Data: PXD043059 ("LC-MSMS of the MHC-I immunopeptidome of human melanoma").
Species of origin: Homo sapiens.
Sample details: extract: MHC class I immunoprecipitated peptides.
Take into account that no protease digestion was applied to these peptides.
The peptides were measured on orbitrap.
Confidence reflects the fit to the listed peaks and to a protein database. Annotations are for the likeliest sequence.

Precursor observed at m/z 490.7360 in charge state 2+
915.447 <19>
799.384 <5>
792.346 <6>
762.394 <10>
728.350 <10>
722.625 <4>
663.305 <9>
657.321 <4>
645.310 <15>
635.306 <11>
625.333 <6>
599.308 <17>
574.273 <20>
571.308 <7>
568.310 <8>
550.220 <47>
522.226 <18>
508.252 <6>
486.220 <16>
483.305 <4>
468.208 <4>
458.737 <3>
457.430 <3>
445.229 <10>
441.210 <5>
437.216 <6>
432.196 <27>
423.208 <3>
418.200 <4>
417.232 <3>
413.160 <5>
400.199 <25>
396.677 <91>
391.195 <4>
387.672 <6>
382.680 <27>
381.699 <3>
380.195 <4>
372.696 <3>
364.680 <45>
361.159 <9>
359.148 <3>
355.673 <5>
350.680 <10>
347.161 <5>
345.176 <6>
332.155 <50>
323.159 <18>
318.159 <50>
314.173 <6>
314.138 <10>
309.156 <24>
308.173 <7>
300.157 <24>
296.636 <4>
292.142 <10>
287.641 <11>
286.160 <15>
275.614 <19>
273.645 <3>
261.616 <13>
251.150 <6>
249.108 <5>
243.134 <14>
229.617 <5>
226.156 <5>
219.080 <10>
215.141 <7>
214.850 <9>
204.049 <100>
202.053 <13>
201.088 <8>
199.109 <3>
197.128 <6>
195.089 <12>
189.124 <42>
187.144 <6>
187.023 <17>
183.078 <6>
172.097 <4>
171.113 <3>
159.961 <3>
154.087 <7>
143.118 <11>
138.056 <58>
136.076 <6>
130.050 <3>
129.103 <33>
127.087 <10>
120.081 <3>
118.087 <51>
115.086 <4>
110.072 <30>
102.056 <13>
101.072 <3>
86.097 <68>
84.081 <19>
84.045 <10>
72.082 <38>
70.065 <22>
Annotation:
* 118.09 = y1
* 189.12 = y2
* 568.31 = y5
* 625.33 = y6
* 762.39 = y7
* 381.70 = y7^2
* 219.08 = b2
* 413.16 = b4
* 550.22 = b5
* 275.61 = b5^2
* 663.31 = b6
* 332.16 = b6^2
* 792.35 = b7
* 396.68 = b7^2
* 432.20 = b8^2
* 171.11 = y2-18
* 300.16 = y3-18
* 372.70 = y7-18^2
* 292.14 = b3-64
* 486.22 = b5-64
* 599.31 = b6-64
* 728.35 = b7-64
* 387.67 = b7-18^2
* 799.38 = b8-64
* 522.23 = a5
* 635.31 = a6
* 458.74 = precursor-64^2
* 308.17 = int GHL
* 314.17 = int LEA
* 380.20 = int HLE
* 437.22 = int GHLE
* 445.23 = int HGHL
* 72.08 = V immonium
* 84.05 = E-18 immonium
* 86.10 = L/I immonium
* 102.06 = E immonium
* 110.07 = H immonium
Peptide: AM[Oxidation]HGHLEAV
Match probability: 0.99
PTMs: oxidation on M2
Molecular formula: C41H65N13O13S
Intensity explained: 47%
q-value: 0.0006
Protein match: Ankyrin repeat domain-containing protein 16 (ANKRD16, Q6P6B7)
Species: Homo sapiens
Measured neutral mass: 979.457 Da
Residues whose order the peaks leave open: A1-M2